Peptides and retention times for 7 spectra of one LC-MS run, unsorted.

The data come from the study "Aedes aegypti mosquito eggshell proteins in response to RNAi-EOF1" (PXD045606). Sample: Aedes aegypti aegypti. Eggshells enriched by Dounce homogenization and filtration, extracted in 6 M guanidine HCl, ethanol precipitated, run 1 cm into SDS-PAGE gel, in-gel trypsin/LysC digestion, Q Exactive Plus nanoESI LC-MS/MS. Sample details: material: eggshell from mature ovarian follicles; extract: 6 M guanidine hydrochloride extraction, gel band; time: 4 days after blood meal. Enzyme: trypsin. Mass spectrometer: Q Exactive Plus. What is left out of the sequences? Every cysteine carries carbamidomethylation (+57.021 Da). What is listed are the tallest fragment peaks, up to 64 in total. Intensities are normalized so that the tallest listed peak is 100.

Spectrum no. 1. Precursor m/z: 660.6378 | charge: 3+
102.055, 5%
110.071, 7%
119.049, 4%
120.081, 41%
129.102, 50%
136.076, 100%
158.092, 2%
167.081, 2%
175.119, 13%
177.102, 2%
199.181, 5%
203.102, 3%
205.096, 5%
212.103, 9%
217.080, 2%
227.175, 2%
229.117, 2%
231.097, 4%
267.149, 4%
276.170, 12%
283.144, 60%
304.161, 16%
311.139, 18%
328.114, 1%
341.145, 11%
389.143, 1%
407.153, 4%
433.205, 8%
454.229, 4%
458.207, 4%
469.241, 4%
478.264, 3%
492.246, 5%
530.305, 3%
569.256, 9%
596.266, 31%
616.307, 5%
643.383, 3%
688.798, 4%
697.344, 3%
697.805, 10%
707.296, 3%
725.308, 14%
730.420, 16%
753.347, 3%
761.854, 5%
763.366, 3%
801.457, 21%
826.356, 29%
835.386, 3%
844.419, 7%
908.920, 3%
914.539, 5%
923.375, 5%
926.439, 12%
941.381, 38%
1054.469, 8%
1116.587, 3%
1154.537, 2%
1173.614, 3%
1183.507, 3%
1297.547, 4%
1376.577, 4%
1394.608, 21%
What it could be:
1. YFFKPNELDTEYEER - 0.99
Ion assignments:
102.055, 5% "Imm-E"
110.071, 7% "?"
119.049, 4% "?"
120.081, 41% "Imm-F"
129.102, 50% "?"
136.076, 100% "Imm-Y"
158.092, 2% "y1-NH3"
167.081, 2% "?"
175.119, 13% "y1"
177.102, 2% "?"
199.181, 5% "?"
203.102, 3% "int(TE-CO)"
205.096, 5% "?"
212.103, 9% "int(PN)"
217.080, 2% "int(DT)"
227.175, 2% "?"
229.117, 2% "int(LD)"
231.097, 4% "int(TE)"
267.149, 4% "?"
276.170, 12% "int(FK)"
283.144, 60% "a2"
304.161, 16% "y2"
311.139, 18% "b2"
328.114, 1% "?"
341.145, 11% "int(PNE)"
389.143, 1% "?"
407.153, 4% "?"
433.205, 8% "y3"
454.229, 4% "int(PNEL)"
458.207, 4% "b3"
469.241, 4% "int(KPNE)"
478.264, 3% "?"
492.246, 5% "?"
530.305, 3% "?"
569.256, 9% "int(PNELD)"
596.266, 31% "y4"
616.307, 5% "?"
643.383, 3% "?"
688.798, 4% "y11-H2O(2+)"
697.344, 3% "?"
697.805, 10% "y11(2+)"
707.296, 3% "y5-H2O"
725.308, 14% "y5"
730.420, 16% "?"
753.347, 3% "y12-NH3(2+)"
761.854, 5% "y12(2+)"
763.366, 3% "?"
801.457, 21% "?"
826.356, 29% "y6"
835.386, 3% "y13(2+)"
844.419, 7% "?"
908.920, 3% "y14(2+)"
914.539, 5% "?"
923.375, 5% "y7-H2O"
926.439, 12% "b7"
941.381, 38% "y7"
1054.469, 8% "y8"
1116.587, 3% "?"
1154.537, 2% "?"
1173.614, 3% "?"
1183.507, 3% "y9"
1297.547, 4% "y10"
1376.577, 4% "?"
1394.608, 21% "y11"
RT (min): 103.0

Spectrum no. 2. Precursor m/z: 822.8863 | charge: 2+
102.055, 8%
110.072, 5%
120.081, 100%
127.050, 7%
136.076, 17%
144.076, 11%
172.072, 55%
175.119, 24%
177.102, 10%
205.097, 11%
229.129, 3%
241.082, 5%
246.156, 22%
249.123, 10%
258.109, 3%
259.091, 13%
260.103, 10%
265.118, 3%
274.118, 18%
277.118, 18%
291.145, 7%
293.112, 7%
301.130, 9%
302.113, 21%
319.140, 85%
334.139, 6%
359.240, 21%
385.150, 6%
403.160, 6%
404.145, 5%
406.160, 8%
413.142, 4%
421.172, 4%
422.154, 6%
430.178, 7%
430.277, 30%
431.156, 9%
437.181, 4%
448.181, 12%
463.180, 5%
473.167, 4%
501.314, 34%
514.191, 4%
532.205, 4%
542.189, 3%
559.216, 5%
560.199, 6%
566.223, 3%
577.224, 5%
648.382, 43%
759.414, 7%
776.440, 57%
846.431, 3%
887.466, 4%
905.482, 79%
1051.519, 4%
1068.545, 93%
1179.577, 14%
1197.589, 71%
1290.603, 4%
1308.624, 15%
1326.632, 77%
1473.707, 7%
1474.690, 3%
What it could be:
1. NGFEEYEQFAALAR - 0.99
Ion assignments:
102.055, 8% "Imm-E"
110.072, 5% "?"
120.081, 100% "Imm-F"
127.050, 7% "?"
136.076, 17% "Imm-Y"
144.076, 11% "a2"
172.072, 55% "b2"
175.119, 24% "y1"
177.102, 10% "int(GF-CO)"
205.097, 11% "int(GF)"
229.129, 3% "y2-NH3"
241.082, 5% "int(EE-H2O)"
246.156, 22% "y2"
249.123, 10% "int(FE-CO)"
258.109, 3% "int(EQ)"
259.091, 13% "int(EE)"
260.103, 10% "?"
265.118, 3% "int(EY-CO)"
274.118, 18% "?"
277.118, 18% "int(FE)"
291.145, 7% "a3"
293.112, 7% "int(EY)"
301.130, 9% "b3-H2O"
302.113, 21% "b3-NH3"
319.140, 85% "b3"
334.139, 6% "int(GFE)"
359.240, 21% "y3"
385.150, 6% "?"
403.160, 6% "int(YEQ-H2O)"
404.145, 5% "int(EEY-H2O)"
406.160, 8% "int(FEE)"
413.142, 4% "?"
421.172, 4% "int(YEQ)"
422.154, 6% "int(EEY)"
430.178, 7% "?"
430.277, 30% "y4"
431.156, 9% "b4-NH3"
437.181, 4% "?"
448.181, 12% "b4"
463.180, 5% "int(GFEE)"
473.167, 4% "?"
501.314, 34% "y5"
514.191, 4% "?"
532.205, 4% "?"
542.189, 3% "?"
559.216, 5% "b5-H2O"
560.199, 6% "b5-NH3"
566.223, 3% "?"
577.224, 5% "b5"
648.382, 43% "y6"
759.414, 7% "y7-NH3"
776.440, 57% "y7"
846.431, 3% "?"
887.466, 4% "y8-H2O"
905.482, 79% "y8"
1051.519, 4% "y9-NH3"
1068.545, 93% "y9"
1179.577, 14% "y10-H2O"
1197.589, 71% "y10"
1290.603, 4% "?"
1308.624, 15% "y11-H2O"
1326.632, 77% "y11"
1473.707, 7% "y12"
1474.690, 3% "?"
RT (min): 138.5

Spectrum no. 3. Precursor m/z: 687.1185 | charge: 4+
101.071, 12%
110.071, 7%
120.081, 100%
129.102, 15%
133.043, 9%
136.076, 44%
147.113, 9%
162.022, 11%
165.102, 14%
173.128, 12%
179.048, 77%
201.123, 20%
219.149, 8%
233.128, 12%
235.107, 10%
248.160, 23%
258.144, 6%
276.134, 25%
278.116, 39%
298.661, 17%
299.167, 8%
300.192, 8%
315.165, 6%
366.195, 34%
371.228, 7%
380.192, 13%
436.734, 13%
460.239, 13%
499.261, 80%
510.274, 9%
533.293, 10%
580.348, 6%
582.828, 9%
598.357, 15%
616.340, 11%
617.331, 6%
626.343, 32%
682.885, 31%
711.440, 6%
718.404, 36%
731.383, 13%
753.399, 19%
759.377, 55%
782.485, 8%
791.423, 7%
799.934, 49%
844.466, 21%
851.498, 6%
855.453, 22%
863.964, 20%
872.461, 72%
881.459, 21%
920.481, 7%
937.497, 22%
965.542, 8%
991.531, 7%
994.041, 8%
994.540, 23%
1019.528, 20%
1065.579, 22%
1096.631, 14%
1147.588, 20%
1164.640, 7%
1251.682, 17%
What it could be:
1. DRLNPYLFQYALSVAIQHRPDTK - 0.99
Ion assignments:
101.071, 12% "Imm-Q"
110.071, 7% "Imm-H"
120.081, 100% "Imm-F"
129.102, 15% "y1-H2O"
133.043, 9% "?"
136.076, 44% "Imm-Y"
147.113, 9% "y1"
162.022, 11% "?"
165.102, 14% "?"
173.128, 12% "int(LS-CO)"
179.048, 77% "?"
201.123, 20% "int(LS)"
219.149, 8% "?"
233.128, 12% "?"
235.107, 10% "int(YA)"
248.160, 23% "y2"
258.144, 6% "int(SVA)"
276.134, 25% "int(FQ)"
278.116, 39% "?"
298.661, 17% "b5(2+)"
299.167, 8% "?"
300.192, 8% "int(LSV)"
315.165, 6% "?"
366.195, 34% "?"
371.228, 7% "int(ALSV)"
380.192, 13% "b6(2+)"
436.734, 13% "b7(2+)"
460.239, 13% "y4"
499.261, 80% "b4"
510.274, 9% "b8(2+)"
533.293, 10% "y9(2+)"
580.348, 6% "?"
582.828, 9% "y10(2+)"
598.357, 15% "?"
616.340, 11% "y5"
617.331, 6% "?"
626.343, 32% "y11(2+)"
682.885, 31% "y12(2+)"
711.440, 6% "?"
718.404, 36% "y13(2+)"
731.383, 13% "a6"
753.399, 19% "y6"
759.377, 55% "b6"
782.485, 8% "?"
791.423, 7% "y14-NH3(2+)"
799.934, 49% "y14(2+)"
844.466, 21% "a7"
851.498, 6% "?"
855.453, 22% "?"
863.964, 20% "y15(2+)"
872.461, 72% "b7"
881.459, 21% "y7"
920.481, 7% "?"
937.497, 22% "y16(2+)"
965.542, 8% "?"
991.531, 7% "a8"
994.041, 8% "y17(2+)"
994.540, 23% "y8"
1019.528, 20% "b8"
1065.579, 22% "y9"
1096.631, 14% "?"
1147.588, 20% "b9"
1164.640, 7% "y10"
1251.682, 17% "y11"
RT (min): 139.7

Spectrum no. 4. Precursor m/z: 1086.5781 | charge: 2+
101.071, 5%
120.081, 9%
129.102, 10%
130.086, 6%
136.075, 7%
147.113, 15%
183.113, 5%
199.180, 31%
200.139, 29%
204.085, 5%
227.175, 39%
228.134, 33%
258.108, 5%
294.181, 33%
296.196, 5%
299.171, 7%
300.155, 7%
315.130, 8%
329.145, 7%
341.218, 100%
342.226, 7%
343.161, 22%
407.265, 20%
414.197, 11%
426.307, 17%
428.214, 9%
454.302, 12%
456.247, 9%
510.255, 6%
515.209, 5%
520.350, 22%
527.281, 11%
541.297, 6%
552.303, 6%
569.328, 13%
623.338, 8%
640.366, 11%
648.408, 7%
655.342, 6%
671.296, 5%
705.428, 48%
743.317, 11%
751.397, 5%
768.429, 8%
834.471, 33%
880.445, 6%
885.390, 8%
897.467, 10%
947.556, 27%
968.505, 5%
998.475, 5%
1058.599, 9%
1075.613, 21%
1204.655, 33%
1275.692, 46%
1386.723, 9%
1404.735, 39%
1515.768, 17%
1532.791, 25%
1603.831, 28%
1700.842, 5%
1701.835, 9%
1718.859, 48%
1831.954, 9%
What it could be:
1. LLNIDAQEAEQLEGQLLFK - 0.99
Ion assignments:
101.071, 5% "Imm-Q"
120.081, 9% "Imm-F"
129.102, 10% "y1-H2O"
130.086, 6% "y1-NH3"
136.075, 7% "?"
147.113, 15% "y1"
183.113, 5% "?"
199.180, 31% "a2"
200.139, 29% "int(LN-CO)"
204.085, 5% "?"
227.175, 39% "b2"
228.134, 33% "int(LN)"
258.108, 5% "int(QE)"
294.181, 33% "y2"
296.196, 5% "?"
299.171, 7% "int(GQL)"
300.155, 7% "int(IDA)"
315.130, 8% "int(DAQ)"
329.145, 7% "int(AQE)"
341.218, 100% "b3"
342.226, 7% "?"
343.161, 22% "int(NID)"
407.265, 20% "y3"
414.197, 11% "int(NIDA)"
426.307, 17% "a4"
428.214, 9% "int(IDAQ)"
454.302, 12% "b4"
456.247, 9% "int(LNID)"
510.255, 6% "?"
515.209, 5% "?"
520.350, 22% "y4"
527.281, 11% "?"
541.297, 6% "?"
552.303, 6% "b5-NH3"
569.328, 13% "b5"
623.338, 8% "b6-NH3"
640.366, 11% "b6"
648.408, 7% "y5"
655.342, 6% "?"
671.296, 5% "?"
705.428, 48% "y6"
743.317, 11% "?"
751.397, 5% "b7-NH3"
768.429, 8% "b7"
834.471, 33% "y7"
880.445, 6% "b8-NH3"
885.390, 8% "?"
897.467, 10% "b8"
947.556, 27% "y8"
968.505, 5% "b9"
998.475, 5% "?"
1058.599, 9% "?"
1075.613, 21% "y9"
1204.655, 33% "y10"
1275.692, 46% "y11"
1386.723, 9% "y12-H2O"
1404.735, 39% "y12"
1515.768, 17% "y13-NH3"
1532.791, 25% "y13"
1603.831, 28% "y14"
1700.842, 5% "y15-H2O"
1701.835, 9% "y15-NH3"
1718.859, 48% "y15"
1831.954, 9% "y16"
RT (min): 141.8

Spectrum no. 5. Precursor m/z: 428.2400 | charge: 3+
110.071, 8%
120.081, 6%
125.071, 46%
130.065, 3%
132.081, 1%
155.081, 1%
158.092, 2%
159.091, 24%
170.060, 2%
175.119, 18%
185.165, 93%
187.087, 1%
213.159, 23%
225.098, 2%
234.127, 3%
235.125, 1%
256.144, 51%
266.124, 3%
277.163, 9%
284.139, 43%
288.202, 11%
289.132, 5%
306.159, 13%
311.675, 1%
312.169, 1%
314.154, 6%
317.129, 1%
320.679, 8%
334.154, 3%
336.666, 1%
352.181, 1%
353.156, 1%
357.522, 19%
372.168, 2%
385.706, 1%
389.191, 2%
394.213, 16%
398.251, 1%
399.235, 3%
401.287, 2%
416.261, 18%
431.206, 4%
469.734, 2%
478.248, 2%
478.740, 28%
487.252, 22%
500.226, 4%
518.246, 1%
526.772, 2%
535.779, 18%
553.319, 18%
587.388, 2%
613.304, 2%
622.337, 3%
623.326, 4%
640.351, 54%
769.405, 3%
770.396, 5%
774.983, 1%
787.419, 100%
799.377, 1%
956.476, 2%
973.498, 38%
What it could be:
1. IVPWFSHQLR - 0.99
Ion assignments:
110.071, 8% "Imm-H"
120.081, 6% "Imm-F"
125.071, 46% "?"
130.065, 3% "?"
132.081, 1% "?"
155.081, 1% "?"
158.092, 2% "y1-NH3"
159.091, 24% "Imm-W"
170.060, 2% "?"
175.119, 18% "y1"
185.165, 93% "a2"
187.087, 1% "?"
213.159, 23% "b2"
225.098, 2% "int(SH)"
234.127, 3% "?"
235.125, 1% "?"
256.144, 51% "int(PW-CO)"
266.124, 3% "int(HQ)"
277.163, 9% "y4(2+)"
284.139, 43% "int(PW)"
288.202, 11% "y2"
289.132, 5% "?"
306.159, 13% "int(WF-CO)"
311.675, 1% "y5-H2O(2+)"
312.169, 1% "y5-NH3(2+)"
314.154, 6% "?"
317.129, 1% "?"
320.679, 8% "y5(2+)"
334.154, 3% "int(WF)"
336.666, 1% "?"
352.181, 1% "?"
353.156, 1% "int(SHQ)"
357.522, 19% "y8(3+)"
372.168, 2% "int(FSH)"
385.706, 1% "?"
389.191, 2% "?"
394.213, 16% "y6(2+)"
398.251, 1% "y3-H2O"
399.235, 3% "y3-NH3"
401.287, 2% "?"
416.261, 18% "y3"
431.206, 4% "int(PWF)"
469.734, 2% "?"
478.248, 2% "y7-H2O(2+)"
478.740, 28% "y7-NH3(2+)"
487.252, 22% "y7(2+)"
500.226, 4% "int(FSHQ)"
518.246, 1% "?"
526.772, 2% "y8-H2O(2+)"
535.779, 18% "y8(2+)"
553.319, 18% "y4"
587.388, 2% "?"
613.304, 2% "?"
622.337, 3% "y5-H2O"
623.326, 4% "y5-NH3"
640.351, 54% "y5"
769.405, 3% "y6-H2O"
770.396, 5% "y6-NH3"
774.983, 1% "?"
787.419, 100% "y6"
799.377, 1% "?"
956.476, 2% "y7-NH3"
973.498, 38% "y7"
RT (min): 94.8

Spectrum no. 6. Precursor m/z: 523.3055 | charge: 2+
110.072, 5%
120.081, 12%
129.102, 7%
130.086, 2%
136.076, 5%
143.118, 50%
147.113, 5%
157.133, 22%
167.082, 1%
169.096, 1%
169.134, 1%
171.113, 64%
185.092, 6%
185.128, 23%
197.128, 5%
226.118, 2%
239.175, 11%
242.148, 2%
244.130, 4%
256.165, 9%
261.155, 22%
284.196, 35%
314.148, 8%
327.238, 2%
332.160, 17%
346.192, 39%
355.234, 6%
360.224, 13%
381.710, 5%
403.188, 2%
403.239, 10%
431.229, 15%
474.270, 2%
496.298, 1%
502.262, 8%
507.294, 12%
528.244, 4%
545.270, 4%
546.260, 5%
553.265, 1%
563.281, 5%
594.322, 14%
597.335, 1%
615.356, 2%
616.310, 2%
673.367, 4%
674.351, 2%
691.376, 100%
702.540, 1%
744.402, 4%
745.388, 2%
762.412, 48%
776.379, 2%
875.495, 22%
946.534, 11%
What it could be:
1. VAIAPSFVNK - 0.99
Ion assignments:
110.072, 5% "?"
120.081, 12% "Imm-F"
129.102, 7% "y1-H2O"
130.086, 2% "y1-NH3"
136.076, 5% "?"
143.118, 50% "a2"
147.113, 5% "y1"
157.133, 22% "int(AI-CO)"
167.082, 1% "int(PS-H2O)"
169.096, 1% "int(AP)"
169.134, 1% "?"
171.113, 64% "b2"
185.092, 6% "int(PS)"
185.128, 23% "int(AI)"
197.128, 5% "?"
226.118, 2% "?"
239.175, 11% "?"
242.148, 2% "?"
244.130, 4% "y2-NH3"
256.165, 9% "int(AIA)"
261.155, 22% "y2"
284.196, 35% "b3"
314.148, 8% "int(PSF-H2O)"
327.238, 2% "a4"
332.160, 17% "int(PSF)"
346.192, 39% "y6(2+)"
355.234, 6% "b4"
360.224, 13% "y3"
381.710, 5% "y7(2+)"
403.188, 2% "?"
403.239, 10% "?"
431.229, 15% "int(PSFV)"
474.270, 2% "?"
496.298, 1% "?"
502.262, 8% "?"
507.294, 12% "y4"
528.244, 4% "?"
545.270, 4% "int(PSFVN)"
546.260, 5% "?"
553.265, 1% "?"
563.281, 5% "?"
594.322, 14% "y5"
597.335, 1% "?"
615.356, 2% "?"
616.310, 2% "?"
673.367, 4% "y6-H2O"
674.351, 2% "y6-NH3"
691.376, 100% "y6"
702.540, 1% "?"
744.402, 4% "y7-H2O"
745.388, 2% "y7-NH3"
762.412, 48% "y7"
776.379, 2% "?"
875.495, 22% "y8"
946.534, 11% "y9"
RT (min): 76.4

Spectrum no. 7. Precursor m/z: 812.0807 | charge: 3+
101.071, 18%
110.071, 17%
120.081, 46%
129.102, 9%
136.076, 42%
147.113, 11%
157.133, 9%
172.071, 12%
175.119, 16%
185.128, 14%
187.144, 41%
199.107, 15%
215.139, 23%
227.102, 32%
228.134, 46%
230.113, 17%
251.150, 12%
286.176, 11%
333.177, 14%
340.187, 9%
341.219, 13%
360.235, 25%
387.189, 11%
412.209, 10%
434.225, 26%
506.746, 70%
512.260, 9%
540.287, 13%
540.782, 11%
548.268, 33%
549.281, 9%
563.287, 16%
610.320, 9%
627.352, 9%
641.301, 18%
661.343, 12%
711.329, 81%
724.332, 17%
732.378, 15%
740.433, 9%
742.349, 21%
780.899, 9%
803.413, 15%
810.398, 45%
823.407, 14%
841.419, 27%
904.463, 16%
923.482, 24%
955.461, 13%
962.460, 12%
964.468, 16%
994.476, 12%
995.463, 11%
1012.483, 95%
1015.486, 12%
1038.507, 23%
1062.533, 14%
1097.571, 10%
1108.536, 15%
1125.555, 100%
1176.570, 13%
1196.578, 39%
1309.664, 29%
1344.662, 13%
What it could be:
1. HLNFETVNGILASDLVYNTGEK - 0.99
Ion assignments:
101.071, 18% "?"
110.071, 17% "Imm-H"
120.081, 46% "Imm-F"
129.102, 9% "y1-H2O"
136.076, 42% "Imm-Y"
147.113, 11% "y1"
157.133, 9% "int(LA-CO)"
172.071, 12% "int(NG)"
175.119, 16% "?"
185.128, 14% "int(LA)"
187.144, 41% "?"
199.107, 15% "?"
215.139, 23% "?"
227.102, 32% "?"
228.134, 46% "int(LN)"
230.113, 17% "?"
251.150, 12% "b2"
286.176, 11% "?"
333.177, 14% "y3"
340.187, 9% "?"
341.219, 13% "?"
360.235, 25% "?"
387.189, 11% "int(LASD)"
412.209, 10% "b7-H2O(2+)"
434.225, 26% "y4"
506.746, 70% "b9(2+)"
512.260, 9% "b4"
540.287, 13% "?"
540.782, 11% "?"
548.268, 33% "y5"
549.281, 9% "?"
563.287, 16% "b10(2+)"
610.320, 9% "?"
627.352, 9% "?"
641.301, 18% "b5"
661.343, 12% "?"
711.329, 81% "y6"
724.332, 17% "?"
732.378, 15% "?"
740.433, 9% "?"
742.349, 21% "b6"
780.899, 9% "?"
803.413, 15% "?"
810.398, 45% "y7"
823.407, 14% "b7-H2O"
841.419, 27% "b7"
904.463, 16% "?"
923.482, 24% "y8"
955.461, 13% "b8"
962.460, 12% "?"
964.468, 16% "?"
994.476, 12% "b9-H2O"
995.463, 11% "b9-NH3"
1012.483, 95% "b9"
1015.486, 12% "?"
1038.507, 23% "y9"
1062.533, 14% "?"
1097.571, 10% "?"
1108.536, 15% "b10-NH3"
1125.555, 100% "?"
1176.570, 13% "?"
1196.578, 39% "y11"
1309.664, 29% "?"
1344.662, 13% "?"
RT (min): 139.4